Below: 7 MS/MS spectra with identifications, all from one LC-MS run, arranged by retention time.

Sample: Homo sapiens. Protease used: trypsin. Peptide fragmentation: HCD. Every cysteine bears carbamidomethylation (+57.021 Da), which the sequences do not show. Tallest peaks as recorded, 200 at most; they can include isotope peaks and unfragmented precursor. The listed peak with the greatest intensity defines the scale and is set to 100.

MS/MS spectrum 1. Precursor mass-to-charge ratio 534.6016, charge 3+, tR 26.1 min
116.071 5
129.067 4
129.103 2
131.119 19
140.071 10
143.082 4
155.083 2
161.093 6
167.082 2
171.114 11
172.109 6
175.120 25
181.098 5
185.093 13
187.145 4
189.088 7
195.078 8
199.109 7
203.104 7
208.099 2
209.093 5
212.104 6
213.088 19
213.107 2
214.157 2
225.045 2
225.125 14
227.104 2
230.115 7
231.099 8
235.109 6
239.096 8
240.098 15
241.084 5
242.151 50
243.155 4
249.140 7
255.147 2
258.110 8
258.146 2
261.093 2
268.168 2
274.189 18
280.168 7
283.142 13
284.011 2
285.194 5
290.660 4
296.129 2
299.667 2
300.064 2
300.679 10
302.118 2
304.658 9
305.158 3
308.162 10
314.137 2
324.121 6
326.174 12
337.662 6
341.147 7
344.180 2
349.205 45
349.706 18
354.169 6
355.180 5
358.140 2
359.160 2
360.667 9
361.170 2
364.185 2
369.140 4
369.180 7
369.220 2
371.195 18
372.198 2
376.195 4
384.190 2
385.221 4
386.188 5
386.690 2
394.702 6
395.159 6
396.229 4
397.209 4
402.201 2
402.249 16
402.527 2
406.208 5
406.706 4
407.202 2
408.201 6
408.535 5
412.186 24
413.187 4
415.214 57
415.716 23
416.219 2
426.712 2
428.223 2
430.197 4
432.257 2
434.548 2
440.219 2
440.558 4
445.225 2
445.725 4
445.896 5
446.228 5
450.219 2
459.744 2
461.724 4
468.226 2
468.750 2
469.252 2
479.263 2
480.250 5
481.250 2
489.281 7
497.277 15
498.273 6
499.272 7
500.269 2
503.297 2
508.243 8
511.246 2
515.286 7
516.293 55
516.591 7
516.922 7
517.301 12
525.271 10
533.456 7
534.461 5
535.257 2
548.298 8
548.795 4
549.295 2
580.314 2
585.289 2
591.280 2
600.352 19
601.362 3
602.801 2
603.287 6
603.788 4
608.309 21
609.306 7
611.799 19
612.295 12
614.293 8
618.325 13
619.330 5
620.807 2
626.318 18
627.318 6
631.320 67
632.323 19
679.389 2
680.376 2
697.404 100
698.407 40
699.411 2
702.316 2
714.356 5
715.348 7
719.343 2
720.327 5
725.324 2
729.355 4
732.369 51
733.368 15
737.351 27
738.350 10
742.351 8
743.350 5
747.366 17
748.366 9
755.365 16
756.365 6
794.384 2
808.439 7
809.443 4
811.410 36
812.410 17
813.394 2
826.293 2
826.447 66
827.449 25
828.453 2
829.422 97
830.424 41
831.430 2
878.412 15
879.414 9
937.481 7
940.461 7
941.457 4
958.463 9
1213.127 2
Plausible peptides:
1. ETLATQEPTDNQVR (0.99)
Assigned peaks:
829.42,y7
631.32,y5
516.29,y4
732.37,y6
830.42,y7 isotope
811.41,y7-H2O
175.12,y1
632.32,y5 isotope
213.09,b2-H2O
626.32,b6-H2O
274.19,y2
812.41,y7-H2O isotope
402.25,y3
755.37,b7-H2O
733.37,y6 isotope
517.30,y4 isotope
326.17,b3-H2O
958.46,y8
231.10,b2
614.29,y5-NH3
940.46,y8-H2O
341.15,int. TQE-H2O
203.10,a2
715.35,y6-NH3
756.37,b7-H2O isotope
627.32,b6-H2O isotope
406.21,y7-H2O++
714.36,y6-H2O
397.21,b4-H2O
430.20,int. ATQE
385.22,y3-NH3
406.71,y7-H2O++ isotope
941.46,y8-H2O isotope
359.16,int. TQE
620.81,y11-H2O++
314.14,int. PTD
585.29,y10-H2O++
831.43,y7 2nd isotope
344.18,b3
358.14,int. DNQ

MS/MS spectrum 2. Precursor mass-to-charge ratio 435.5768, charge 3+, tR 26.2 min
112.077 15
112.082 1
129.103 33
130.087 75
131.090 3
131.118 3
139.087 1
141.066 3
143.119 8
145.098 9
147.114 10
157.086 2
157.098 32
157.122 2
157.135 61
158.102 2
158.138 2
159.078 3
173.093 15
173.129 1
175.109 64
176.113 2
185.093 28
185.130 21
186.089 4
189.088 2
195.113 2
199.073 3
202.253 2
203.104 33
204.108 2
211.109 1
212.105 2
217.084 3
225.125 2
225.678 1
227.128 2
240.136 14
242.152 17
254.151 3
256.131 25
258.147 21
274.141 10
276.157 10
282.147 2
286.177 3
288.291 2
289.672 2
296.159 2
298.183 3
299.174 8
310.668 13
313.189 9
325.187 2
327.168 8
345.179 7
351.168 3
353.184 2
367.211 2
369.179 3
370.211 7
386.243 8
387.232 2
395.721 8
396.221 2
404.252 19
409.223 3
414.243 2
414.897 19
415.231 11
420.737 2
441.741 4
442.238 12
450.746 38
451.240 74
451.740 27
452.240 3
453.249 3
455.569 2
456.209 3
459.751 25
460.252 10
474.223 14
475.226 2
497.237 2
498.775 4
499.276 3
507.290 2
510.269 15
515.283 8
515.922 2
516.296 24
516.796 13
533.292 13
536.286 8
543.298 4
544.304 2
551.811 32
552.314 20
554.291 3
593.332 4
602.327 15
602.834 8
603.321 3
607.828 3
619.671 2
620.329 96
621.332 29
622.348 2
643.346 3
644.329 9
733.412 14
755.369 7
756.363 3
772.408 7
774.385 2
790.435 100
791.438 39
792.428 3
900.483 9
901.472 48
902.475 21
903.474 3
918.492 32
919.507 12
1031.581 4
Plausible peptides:
1. TTAIQGISEKEK (0.99)
Assigned peaks:
790.44,y7
620.33,y5
130.09,y1-NH3
451.24,y8-NH3++
175.11,a2
157.14,int. AI-CO
901.47,b9
791.44,y7 isotope
450.75,y8-H2O++
203.10,b2
129.10,y1-H2O
918.49,y8
551.81,y10++
621.33,y5 isotope
185.09,b2-H2O
451.74,y8-NH3++ isotope
256.13,b3-H2O
459.75,y8++
516.30,y9++
258.15,y2-H2O
902.48,b9 isotope
185.13,int. AI
552.31,y10++ isotope
404.25,y3
242.15,int. IQ
173.09,int. TA
474.22,int. SEKE
733.41,y6
516.80,y9++ isotope
310.67,y5++
533.29,y4
276.16,y2
274.14,b3
147.11,y1
460.25,y8++ isotope
145.10,int. TA-CO
900.48,y8-H2O
313.19,int. AIQ
386.24,y3-H2O
327.17,int. SEK-H2O
299.17,int. IQG
515.28,b5
395.72,y7++
345.18,int. SEK
370.21,int. AIQG
1031.58,y9
186.09,int. QG
543.30,y10-NH3++
593.33,y11-H2O++
452.24,y8-NH3++ 2nd isotope
903.47,b9 2nd isotope
217.08,int. SE
286.18,int. TAI
199.07,int. SE-H2O
131.09,y1-NH3 isotope
554.29,b6-H2O
367.21,y6++
507.29,y9-H2O++
158.14,int. AI-CO isotope
475.23,int. SEKE isotope
396.22,y7++ isotope
204.11,b2 isotope
189.09,int. SE-CO
176.11,a2 isotope

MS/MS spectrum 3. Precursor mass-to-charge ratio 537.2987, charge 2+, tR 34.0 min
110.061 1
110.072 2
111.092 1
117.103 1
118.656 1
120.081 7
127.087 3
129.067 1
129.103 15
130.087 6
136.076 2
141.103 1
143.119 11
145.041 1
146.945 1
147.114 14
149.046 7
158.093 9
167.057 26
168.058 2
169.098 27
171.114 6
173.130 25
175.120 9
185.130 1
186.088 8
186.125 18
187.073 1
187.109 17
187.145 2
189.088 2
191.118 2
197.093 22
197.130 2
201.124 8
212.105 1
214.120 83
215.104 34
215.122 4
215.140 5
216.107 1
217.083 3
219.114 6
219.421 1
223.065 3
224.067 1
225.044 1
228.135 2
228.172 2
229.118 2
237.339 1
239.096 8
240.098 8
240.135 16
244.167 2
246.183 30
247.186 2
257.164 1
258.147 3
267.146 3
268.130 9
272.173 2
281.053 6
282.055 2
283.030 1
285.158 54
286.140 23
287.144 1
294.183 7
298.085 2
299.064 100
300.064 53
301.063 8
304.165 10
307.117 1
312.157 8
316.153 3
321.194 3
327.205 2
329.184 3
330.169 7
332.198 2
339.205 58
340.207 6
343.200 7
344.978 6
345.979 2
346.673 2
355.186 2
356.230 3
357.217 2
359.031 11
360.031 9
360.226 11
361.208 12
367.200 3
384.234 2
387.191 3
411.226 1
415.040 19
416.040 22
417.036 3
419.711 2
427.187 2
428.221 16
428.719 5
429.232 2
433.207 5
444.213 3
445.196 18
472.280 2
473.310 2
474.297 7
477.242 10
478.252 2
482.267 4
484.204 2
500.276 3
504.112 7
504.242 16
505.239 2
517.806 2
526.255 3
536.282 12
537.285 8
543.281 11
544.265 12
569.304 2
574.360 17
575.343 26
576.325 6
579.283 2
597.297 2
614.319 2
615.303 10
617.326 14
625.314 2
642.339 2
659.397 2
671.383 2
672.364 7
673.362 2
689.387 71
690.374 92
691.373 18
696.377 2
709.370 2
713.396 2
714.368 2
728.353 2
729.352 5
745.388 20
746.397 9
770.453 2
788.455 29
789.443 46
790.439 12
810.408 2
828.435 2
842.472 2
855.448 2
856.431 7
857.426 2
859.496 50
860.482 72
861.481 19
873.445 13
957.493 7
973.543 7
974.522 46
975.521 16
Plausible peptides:
1. VNAVDTLN[+0.9840]VK (0.99)
Assigned peaks:
690.37,y6
214.12,b2
860.48,y8
285.16,b3
974.52,y9
789.44,y7
246.18,y2
575.34,y5
286.14,int. AVD
197.09,b2-NH3
861.48,y8 isotope
186.13,a2
445.20,int. DTLN[+0.9840]
691.37,y6 isotope
975.52,y9 isotope
129.10,y1-H2O
147.11,y1
790.44,y7 isotope
361.21,y3
268.13,b3-NH3
312.16,int. DTL-H2O
474.30,y4
343.20,y3-H2O
957.49,y9-NH3
672.36,y6-H2O
330.17,int. DTL
130.09,y1-NH3
215.12,b2 isotope
267.15,b3-H2O
367.20,b4-NH3
316.15,int. VDT
387.19,int. AVDT
247.19,y2 isotope
713.40,b7
228.17,y2-H2O
810.41,b8-H2O
673.36,y6-H2O isotope
842.47,y8-H2O
257.16,a3
287.14,int. AVD isotope

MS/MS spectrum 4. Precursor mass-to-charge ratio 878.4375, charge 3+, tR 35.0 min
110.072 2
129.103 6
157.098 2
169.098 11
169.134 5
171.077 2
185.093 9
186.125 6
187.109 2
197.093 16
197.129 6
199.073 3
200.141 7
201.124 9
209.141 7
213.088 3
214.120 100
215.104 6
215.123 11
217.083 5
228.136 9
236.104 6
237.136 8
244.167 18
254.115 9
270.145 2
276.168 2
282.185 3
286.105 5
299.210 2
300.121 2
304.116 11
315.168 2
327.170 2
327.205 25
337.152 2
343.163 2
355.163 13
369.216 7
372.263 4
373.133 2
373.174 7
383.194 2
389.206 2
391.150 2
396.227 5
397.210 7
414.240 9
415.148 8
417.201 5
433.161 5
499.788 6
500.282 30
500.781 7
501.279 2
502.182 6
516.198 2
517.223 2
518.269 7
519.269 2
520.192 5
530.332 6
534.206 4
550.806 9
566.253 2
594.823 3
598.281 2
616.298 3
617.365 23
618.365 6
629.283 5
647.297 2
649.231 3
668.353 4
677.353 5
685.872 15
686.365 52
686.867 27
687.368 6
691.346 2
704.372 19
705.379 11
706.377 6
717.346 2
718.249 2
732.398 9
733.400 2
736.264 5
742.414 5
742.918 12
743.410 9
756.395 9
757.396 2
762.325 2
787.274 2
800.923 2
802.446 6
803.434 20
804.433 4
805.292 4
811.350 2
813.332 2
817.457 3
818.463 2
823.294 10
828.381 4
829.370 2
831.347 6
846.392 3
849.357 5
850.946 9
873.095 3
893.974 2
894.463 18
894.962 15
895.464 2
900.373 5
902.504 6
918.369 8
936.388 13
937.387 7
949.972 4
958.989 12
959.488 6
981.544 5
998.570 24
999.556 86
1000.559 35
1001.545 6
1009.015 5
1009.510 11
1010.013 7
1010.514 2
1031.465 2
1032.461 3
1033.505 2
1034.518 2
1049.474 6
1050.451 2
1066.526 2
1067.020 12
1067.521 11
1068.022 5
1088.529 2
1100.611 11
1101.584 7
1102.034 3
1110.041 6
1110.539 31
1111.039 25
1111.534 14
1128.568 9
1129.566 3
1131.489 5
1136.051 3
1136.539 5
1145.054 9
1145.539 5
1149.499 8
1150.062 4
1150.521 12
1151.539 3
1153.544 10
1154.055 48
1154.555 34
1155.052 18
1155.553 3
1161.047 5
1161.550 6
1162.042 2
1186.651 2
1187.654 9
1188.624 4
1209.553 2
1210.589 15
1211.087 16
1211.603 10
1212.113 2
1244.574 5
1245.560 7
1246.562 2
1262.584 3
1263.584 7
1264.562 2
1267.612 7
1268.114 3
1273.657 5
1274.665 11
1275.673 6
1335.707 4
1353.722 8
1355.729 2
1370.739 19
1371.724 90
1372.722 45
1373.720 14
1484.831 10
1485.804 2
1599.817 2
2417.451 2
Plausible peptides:
1. VNLSSDTESTDLPSSTPVAN[+0.9840]SGTKPK (0.99)
Assigned peaks:
214.12,b2
1371.72,y14
999.56,y10
686.37,y14++
1154.06,y23++
1372.72,y14 isotope
1000.56,y10 isotope
1154.56,y23++ isotope
1110.54,y22++
500.28,y10++
686.87,y14++ isotope
1111.04,y22++ isotope
327.21,b3
617.37,y6
803.43,y8
894.46,y18++
244.17,y2
1155.05,y23++ 2nd isotope
197.09,b2-NH3
1211.09,y24++ isotope
894.96,y18++ isotope
1210.59,y24++
1373.72,y14 2nd isotope
1111.53,y22++ 2nd isotope
958.99,y19++
1067.02,y21++
1009.51,y20++
1274.67,y13
304.12,int. SDT
1067.52,y21++ isotope
215.12,b2 isotope
1100.61,y11
1145.05,y23-H2O++
732.40,y7
414.24,b4
228.14,int. NL
850.95,y17++
550.81,y11++
201.12,int. LS
185.09,int. PS
1353.72,y14-H2O
1149.50,b11
397.21,b4-NH3
369.22,int. TPVA
200.14,int. NL-CO
1010.01,y20++ isotope
1245.56,b12-NH3
1267.61,y25++
373.17,int. PSST
500.78,y10++ isotope
959.49,y19++ isotope
129.10,y1-H2O
530.33,y5
1275.67,y13 isotope
618.37,y6 isotope
902.50,y9
186.13,a2
197.13,int. PV
687.37,y14++ 2nd isotope
433.16,int. SDTE
1145.54,y23-NH3++
1068.02,y21++ 2nd isotope
417.20,int. STDL
396.23,b4-H2O
169.13,int. PV-CO
1131.49,b11-H2O
981.54,y10-H2O
1244.57,b12-H2O
677.35,y14-H2O++
217.08,int. DT
286.11,int. SDT-H2O
949.97,y19-H2O++
804.43,y8 isotope
828.38,b8-H2O
372.26,y3
199.07,int. DT-H2O
1262.58,b12
1155.55,y23++ 3rd isotope
846.39,b8
1102.03,y22-NH3++
1268.11,y25++ isotope
616.30,b6
717.35,b7
895.46,y18++ 2nd isotope
1246.56,b12-NH3 isotope
315.17,int. NLS
829.37,b8-NH3
1010.51,y20++ 2nd isotope
157.10,int. PS-CO
299.21,a3
1599.82,y16
733.40,y7 isotope
383.19,int. PVAN[+0.9840]
598.28,b6-H2O
501.28,y10++ 2nd isotope
391.15,int. SSDT

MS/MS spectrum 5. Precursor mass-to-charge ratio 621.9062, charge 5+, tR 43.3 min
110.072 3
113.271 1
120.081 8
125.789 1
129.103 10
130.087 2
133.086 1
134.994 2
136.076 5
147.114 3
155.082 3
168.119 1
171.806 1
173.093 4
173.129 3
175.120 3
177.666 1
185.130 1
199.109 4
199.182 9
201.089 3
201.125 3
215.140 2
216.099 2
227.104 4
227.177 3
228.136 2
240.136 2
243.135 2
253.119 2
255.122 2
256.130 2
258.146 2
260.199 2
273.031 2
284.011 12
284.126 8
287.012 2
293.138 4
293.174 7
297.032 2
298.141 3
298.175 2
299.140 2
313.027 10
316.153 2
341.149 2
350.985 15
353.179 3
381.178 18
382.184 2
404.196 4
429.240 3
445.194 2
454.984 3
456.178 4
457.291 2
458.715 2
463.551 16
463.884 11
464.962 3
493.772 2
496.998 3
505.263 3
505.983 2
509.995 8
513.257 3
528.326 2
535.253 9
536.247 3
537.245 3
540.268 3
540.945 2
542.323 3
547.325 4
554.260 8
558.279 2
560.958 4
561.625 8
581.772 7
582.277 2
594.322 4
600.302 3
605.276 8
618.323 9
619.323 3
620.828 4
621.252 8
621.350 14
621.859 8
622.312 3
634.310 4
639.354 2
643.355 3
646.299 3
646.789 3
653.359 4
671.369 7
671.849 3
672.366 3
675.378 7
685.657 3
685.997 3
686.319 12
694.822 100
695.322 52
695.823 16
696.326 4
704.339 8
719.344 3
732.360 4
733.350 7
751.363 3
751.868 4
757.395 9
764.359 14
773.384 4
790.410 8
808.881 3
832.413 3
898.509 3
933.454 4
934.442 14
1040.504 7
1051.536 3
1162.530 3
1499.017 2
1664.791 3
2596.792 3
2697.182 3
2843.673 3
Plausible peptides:
1. LLDSLEPPGEPGPSTNIPENDTVDGREEK (0.99)
Assigned peaks:
694.82,y12++
695.32,y12++ isotope
381.18,int. EPPG
695.82,y12++ 2nd isotope
463.55,y12+++
686.32,y12-NH3++
463.88,y12+++ isotope
129.10,y1-H2O
535.25,int. PPGEPG
199.18,a2
618.32,y5
554.26,int. PGPSTN
284.13,int. PGE
671.37,b6
733.35,y6
581.77,y10++
634.31,y17+++
751.87,y13++ isotope
456.18,int. PEND
933.45,y8
696.33,y12++ 3rd isotope
653.36,b6-H2O
832.41,y7
1162.53,y10
685.66,y19+++
147.11,y1
646.30,y11++
751.36,y13++
1051.54,b10
298.14,int. LDS-H2O
686.00,y19+++ isotope
672.37,b6 isotope
429.24,b4
542.32,b5
600.30,y5-H2O
619.32,y5 isotope
227.18,b2
341.15,int. PEN
445.19,int. DSLE
316.15,int. LDS
258.15,y2-H2O
382.18,int. EPPG isotope
458.72,y8-NH3++
582.28,y10++ isotope
130.09,y1-NH3

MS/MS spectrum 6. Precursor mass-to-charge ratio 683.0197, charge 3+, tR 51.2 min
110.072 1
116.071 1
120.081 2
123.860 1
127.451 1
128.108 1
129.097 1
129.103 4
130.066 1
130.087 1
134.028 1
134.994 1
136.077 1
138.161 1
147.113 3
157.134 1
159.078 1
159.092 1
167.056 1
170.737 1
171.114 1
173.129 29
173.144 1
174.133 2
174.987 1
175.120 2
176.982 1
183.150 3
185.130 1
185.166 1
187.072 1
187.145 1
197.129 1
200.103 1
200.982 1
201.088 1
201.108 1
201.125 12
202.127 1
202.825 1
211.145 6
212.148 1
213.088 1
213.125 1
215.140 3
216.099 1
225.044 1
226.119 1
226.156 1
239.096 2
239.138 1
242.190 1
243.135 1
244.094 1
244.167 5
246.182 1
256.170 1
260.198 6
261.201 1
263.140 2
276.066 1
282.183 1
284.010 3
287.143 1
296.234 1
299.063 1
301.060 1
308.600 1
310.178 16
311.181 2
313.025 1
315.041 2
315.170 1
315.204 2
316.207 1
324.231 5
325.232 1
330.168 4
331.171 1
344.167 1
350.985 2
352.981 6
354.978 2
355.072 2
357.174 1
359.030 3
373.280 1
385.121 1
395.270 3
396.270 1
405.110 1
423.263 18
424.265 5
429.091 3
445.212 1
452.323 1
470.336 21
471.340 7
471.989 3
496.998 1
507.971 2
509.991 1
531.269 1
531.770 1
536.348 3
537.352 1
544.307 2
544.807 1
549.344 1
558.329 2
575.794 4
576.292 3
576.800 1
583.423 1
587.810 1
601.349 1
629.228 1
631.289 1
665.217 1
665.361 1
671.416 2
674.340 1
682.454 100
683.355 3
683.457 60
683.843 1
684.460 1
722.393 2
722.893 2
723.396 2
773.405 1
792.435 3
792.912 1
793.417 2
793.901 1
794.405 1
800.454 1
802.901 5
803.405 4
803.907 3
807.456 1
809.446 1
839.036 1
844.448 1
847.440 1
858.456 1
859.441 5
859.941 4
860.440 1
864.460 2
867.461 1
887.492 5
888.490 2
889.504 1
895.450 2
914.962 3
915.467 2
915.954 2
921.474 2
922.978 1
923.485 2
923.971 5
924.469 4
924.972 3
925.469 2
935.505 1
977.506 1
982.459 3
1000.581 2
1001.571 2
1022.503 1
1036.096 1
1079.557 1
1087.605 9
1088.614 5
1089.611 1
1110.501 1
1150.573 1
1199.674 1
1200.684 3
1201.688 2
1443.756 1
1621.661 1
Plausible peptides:
1. SLELCN[+0.9840]EISLSEIKDAPK (0.99)
Assigned peaks:
173.13,a2
201.13,b2
1087.61,y10
1088.61,y10 isotope
244.17,y2
859.44,y15++
923.97,y16++
887.49,y8
802.90,y14++
924.47,y16++ isotope
330.17,b3
859.94,y15++ isotope
803.41,y14++ isotope
129.10,y1-H2O
147.11,y1
914.96,y16-H2O++
924.97,y16++ 2nd isotope
1200.68,y11
803.91,y14++ 2nd isotope
174.13,a2 isotope
1201.69,y11 isotope
925.47,y16++ 3rd isotope
558.33,y5
671.42,y6
888.49,y8 isotope
915.47,y16-H2O++ isotope
315.20,y3
544.31,y10++
1000.58,y9
130.09,y1-NH3
405.11,int. CN[+0.9840]E
1089.61,y10 2nd isotope
226.16,y2-H2O
331.17,b3 isotope
800.45,y7
794.41,y14-H2O++ isotope
860.44,y15++ 2nd isotope
544.81,y10++ isotope
793.90,y14-H2O++
315.17,int. KDA
316.21,y3 isotope
202.13,b2 isotope

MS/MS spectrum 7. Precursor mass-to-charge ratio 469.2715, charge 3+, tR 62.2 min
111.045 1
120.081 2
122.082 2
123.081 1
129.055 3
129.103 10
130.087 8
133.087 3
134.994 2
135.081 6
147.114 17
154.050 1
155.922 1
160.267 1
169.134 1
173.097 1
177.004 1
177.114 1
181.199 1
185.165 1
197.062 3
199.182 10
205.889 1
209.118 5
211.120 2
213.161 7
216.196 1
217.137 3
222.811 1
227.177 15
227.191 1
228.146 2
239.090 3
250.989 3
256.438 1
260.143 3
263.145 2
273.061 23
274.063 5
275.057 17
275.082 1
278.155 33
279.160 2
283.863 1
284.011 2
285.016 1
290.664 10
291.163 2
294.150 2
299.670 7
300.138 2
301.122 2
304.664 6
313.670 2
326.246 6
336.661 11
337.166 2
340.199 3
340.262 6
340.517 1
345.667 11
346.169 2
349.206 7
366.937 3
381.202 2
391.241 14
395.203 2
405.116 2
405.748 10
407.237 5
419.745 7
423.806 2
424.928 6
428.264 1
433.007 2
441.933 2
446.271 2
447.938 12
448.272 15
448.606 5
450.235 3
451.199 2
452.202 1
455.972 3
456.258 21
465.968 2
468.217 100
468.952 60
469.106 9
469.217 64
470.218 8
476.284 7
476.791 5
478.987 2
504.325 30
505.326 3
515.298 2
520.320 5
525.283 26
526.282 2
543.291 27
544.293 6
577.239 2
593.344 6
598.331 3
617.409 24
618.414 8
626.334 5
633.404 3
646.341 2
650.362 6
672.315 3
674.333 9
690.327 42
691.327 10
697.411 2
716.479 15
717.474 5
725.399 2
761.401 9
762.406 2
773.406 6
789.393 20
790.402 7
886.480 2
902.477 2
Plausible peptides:
1. ARLDSM[+15.9949]VLLIMK (0.99)
Assigned peaks:
690.33,b6
278.16,y2
504.33,y4
543.29,b5
525.28,b5-H2O
617.41,y5
456.26,b4
789.39,b7
147.11,y1
716.48,y6
448.27,p-CH4SO+++ isotope
227.18,int. LL
391.24,y3
447.94,p-CH4SO+++
336.66,b6-H2O++
345.67,b6++
129.10,y1-H2O
691.33,b6 isotope
199.18,int. LL-CO
761.40,a7
130.09,y1-NH3
618.41,y5 isotope
213.16,int. VL
790.40,b7 isotope
340.26,int. LLI
326.25,int. VLL
544.29,b5 isotope
448.61,p-CH4SO+++ 2nd isotope
672.32,b6-H2O
505.33,y4 isotope
260.14,y2-H2O
279.16,y2 isotope
526.28,b5-H2O isotope
337.17,b6-H2O++ isotope
762.41,a7 isotope
211.12,b2-NH3
902.48,b8
515.30,a5
395.20,b7++
263.15,b5-H2O++
346.17,b6++ isotope
228.15,b2
725.40,b7-CH4SO
428.26,a4
185.17,int. VL-CO